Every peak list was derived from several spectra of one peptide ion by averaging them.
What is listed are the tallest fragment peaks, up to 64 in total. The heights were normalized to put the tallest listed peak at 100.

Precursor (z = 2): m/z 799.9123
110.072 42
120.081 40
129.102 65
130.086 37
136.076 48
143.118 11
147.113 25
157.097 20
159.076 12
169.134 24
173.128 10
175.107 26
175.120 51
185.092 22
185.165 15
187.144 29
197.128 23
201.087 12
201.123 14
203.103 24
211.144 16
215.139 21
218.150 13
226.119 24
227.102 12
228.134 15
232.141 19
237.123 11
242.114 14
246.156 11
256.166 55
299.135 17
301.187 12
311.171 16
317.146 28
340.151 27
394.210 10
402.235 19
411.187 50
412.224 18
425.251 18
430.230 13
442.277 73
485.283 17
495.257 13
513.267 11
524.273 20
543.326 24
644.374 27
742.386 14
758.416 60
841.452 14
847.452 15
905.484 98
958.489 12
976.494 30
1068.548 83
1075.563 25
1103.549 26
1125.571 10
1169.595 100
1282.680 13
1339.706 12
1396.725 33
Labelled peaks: y1+ = 175.120; y2+ = 232.141; y4+ = 442.277; y5+ = 543.326; y6+ = 644.374; y7+ = 758.416; y8+ = 905.484; y9+ = 1068.548; y10+ = 1169.595; y11+ = 1282.680; y12+ = 1339.706; y13+ = 1396.725; b2+ = 203.103; b4+ = 317.146; b5+ = 430.230; y4-NH3+ = 425.251; b2-H2O+ = 185.092; b3-H2O+ = 242.114; b4-H2O+ = 299.135; b5-H2O+ = 412.224; b6-H2O+ = 513.267; a2+ = 175.107; a5+ = 402.235; TG internal = 159.076; LT-CO internal = 187.144; LT-H2O internal = 197.128; PL internal = 211.144; LT internal = 215.139; GGL internal = 228.134; imm. F = 120.081; imm. Y = 136.076
Possible sequences: {"TTGGLTYFNTTPLGR": 0.99}
Modifications: none
Monoisotopic mass: 1597.8100 Da
Bond coverage: 12 of 14
Protein's organism: Escherichia coli

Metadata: The sample is from Escherichia coli. Ions fragmented via HCD.